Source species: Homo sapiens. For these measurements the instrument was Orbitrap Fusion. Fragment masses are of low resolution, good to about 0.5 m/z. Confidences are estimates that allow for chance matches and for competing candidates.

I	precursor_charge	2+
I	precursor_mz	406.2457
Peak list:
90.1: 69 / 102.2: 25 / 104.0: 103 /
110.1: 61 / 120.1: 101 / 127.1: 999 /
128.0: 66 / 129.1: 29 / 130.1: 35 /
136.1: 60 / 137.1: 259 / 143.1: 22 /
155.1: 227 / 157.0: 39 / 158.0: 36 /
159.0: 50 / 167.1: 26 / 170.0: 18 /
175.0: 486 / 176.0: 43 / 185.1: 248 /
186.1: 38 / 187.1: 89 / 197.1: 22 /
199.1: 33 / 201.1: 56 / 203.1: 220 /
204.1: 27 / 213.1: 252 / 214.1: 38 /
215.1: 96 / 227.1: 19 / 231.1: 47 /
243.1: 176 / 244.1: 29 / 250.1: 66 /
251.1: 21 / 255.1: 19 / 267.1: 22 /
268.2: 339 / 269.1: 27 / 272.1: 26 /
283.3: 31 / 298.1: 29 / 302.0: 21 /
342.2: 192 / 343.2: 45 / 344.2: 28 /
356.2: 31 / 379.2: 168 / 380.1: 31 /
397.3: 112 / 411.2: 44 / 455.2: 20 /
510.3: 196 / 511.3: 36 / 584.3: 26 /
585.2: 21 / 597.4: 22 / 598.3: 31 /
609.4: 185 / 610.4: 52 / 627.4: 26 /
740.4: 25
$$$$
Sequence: AMVLELK[+8.0142] - near certain, 99%
Mods: a heavy SILAC label on K7
Calculated monoisotopic mass: 810.4765 Da
Mass error: +0.5 ppm
Intensity explained: 44%
Bond coverage: 6 of 6
Protein's organism: Homo sapiens
Measured neutral mass: 810.477 Da
Residues whose order the peaks leave open: none
Labelled peaks:
a2: 175.0
y2: 268.2
y1-H2O: 137.1
b2-H2O: 185.1
y1: 155.1
b2: 203.1
y4: 510.3
y5: 609.4
y3-H2O: 379.2
y3: 397.3
imm(M): 104.0
y5 M+1: 610.4
y4 M+1: 511.3
y6: 740.4